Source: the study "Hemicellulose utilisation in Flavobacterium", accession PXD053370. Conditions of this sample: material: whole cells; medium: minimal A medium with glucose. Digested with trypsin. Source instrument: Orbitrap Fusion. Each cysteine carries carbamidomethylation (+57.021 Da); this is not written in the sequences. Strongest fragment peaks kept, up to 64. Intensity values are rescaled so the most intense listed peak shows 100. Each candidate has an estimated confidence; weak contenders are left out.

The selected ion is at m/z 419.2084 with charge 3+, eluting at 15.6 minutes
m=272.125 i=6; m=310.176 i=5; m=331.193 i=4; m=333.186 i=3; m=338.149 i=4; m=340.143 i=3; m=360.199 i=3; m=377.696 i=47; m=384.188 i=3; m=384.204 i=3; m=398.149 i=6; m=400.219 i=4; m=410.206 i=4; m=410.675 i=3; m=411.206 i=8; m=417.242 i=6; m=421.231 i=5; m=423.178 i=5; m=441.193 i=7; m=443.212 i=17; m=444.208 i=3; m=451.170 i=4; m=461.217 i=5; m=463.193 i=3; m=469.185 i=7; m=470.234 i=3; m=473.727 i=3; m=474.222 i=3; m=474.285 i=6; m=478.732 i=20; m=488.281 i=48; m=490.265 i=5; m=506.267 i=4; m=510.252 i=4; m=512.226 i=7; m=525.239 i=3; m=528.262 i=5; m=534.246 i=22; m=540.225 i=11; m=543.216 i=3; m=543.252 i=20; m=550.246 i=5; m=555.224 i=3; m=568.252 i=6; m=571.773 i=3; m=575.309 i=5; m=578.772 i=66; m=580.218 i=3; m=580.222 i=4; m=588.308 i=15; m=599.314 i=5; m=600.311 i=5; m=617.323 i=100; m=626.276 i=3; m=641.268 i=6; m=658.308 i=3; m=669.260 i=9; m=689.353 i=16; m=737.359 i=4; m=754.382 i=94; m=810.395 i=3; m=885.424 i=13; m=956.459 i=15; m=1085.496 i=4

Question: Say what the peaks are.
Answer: y3 = 417.242 | y4 = 488.281 | y5 = 617.323 | y6 = 754.382 | y6^2+ = 377.696 | y7 = 885.424 | y7^2+ = 443.212 | y8 = 956.459 | y8^2+ = 478.732 | y9 = 1085.496 | y9^2+ = 543.252 | y10^2+ = 578.772 | y3-17 = 400.219 | y5-18 = 599.314 | y6-17 = 737.359 | y9-18^2+ = 534.246 | int AEA = 272.125 | int AMH = 340.143 | int MHE = 398.149 | int EAMH = 469.185

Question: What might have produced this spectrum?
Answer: VAEAMHEAIER 99%

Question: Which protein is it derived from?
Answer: Pyruvate dehydrogenase E1 component subunit alpha (pdhA, A0A444W3N6, Flavobacterium anhuiense), residues 215 to 225 (shared; other genes: 1).

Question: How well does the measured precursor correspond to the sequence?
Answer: The m/z calculates to 419.2082, so the error is +0.6 ppm.

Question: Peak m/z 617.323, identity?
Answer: mz=617.323; ion=y5; description=the last 5 residues (EAIER), charge 1+

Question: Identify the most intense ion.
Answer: The annotation at m/z 617.323 is y5, which stands for the last 5 residues (EAIER), charge 1+.